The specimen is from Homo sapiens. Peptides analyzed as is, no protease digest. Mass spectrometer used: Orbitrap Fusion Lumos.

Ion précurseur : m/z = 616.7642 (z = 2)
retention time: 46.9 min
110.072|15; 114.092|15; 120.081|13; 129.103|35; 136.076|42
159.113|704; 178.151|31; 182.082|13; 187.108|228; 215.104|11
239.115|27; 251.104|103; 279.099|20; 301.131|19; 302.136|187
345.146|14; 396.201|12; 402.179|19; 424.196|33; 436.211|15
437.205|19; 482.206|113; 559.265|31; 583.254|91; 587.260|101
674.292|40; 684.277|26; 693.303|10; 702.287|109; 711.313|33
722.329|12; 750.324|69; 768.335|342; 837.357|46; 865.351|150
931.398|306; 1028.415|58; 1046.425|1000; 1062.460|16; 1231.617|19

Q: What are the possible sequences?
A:
  SVDYGQTHYY, probability 0.99

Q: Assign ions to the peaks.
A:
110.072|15 imm. H; 114.092|15 unassigned; 120.081|13 unassigned; 129.103|35 unassigned; 136.076|42 imm. Y
159.113|704 a2; 178.151|31 unassigned; 182.082|13 y1; 187.108|228 b2; 215.104|11 internal VD
239.115|27 internal TH; 251.104|103 internal DY-28; 279.099|20 internal DY; 301.131|19 internal HY; 302.136|187 b3
345.146|14 y2; 396.201|12 unassigned; 402.179|19 internal THY; 424.196|33 internal GQTH; 436.211|15 unassigned
437.205|19 unassigned; 482.206|113 y3; 559.265|31 unassigned; 583.254|91 y4; 587.260|101 unassigned
674.292|40 unassigned; 684.277|26 unassigned; 693.303|10 y5-18; 702.287|109 unassigned; 711.313|33 y5
722.329|12 unassigned; 750.324|69 y6-18; 768.335|342 y6; 837.357|46 unassigned; 865.351|150 unassigned
931.398|306 y7; 1028.415|58 y8-18; 1046.425|1000 y8; 1062.460|16 unassigned; 1231.617|19 unassigned

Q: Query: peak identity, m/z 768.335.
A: m/z 768.335 is labelled y6, which refers to the last 6 residues (GQTHYY), charge 1+.

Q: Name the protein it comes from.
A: Protein Smaug homolog 1 (SAMD4A, Q9UPU9), residues 168 to 177.

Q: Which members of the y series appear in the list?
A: y1, y2, y3, y4, y5, y6, y7 and y8.